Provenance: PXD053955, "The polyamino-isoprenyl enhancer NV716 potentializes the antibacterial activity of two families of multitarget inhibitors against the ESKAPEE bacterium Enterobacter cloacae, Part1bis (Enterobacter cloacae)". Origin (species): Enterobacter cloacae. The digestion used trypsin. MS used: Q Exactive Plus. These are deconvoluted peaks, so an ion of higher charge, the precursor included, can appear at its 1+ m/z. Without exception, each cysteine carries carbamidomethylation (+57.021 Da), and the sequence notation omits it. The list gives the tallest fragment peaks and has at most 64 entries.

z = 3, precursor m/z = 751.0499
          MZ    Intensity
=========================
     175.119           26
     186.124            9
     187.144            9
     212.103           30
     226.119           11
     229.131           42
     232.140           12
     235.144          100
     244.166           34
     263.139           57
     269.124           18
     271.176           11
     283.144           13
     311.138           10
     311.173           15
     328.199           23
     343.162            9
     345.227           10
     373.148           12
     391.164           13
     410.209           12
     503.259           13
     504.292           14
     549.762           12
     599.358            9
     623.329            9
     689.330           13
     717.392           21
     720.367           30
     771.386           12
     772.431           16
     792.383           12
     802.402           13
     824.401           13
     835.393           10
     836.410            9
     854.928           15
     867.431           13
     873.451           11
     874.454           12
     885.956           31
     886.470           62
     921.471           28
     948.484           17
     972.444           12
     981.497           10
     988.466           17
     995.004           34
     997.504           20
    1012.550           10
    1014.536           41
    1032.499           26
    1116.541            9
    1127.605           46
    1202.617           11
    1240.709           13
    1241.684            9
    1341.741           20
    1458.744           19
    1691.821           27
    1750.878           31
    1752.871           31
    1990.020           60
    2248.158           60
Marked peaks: 244.166: y2; 772.431: y7; 886.470: y8; 1014.536: y9; 1127.605: y10; 1240.709: y11; 1341.741: y12; 885.956: y16++; 921.471: y17++; 995.004: y18++; 263.139: b2; 410.209: b3; 997.504: y9-NH3; 1752.871: y16-H2O; 235.144: a2; 391.164: int. FAGD
Proposed peptide: VYFAGDEQTLLQNGNQTKPK
Certainty: confident
Chemical formula: C99H155N27O33
Matched intensity: 40%
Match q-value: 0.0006
From protein: Negative modulator of initiation of replication (seqA, A0AB37VDV2)
Taxon: Enterobacter cloacae
Stretches of unproven order: V1-Y2, G5-Q8, G14-K18, P19-K20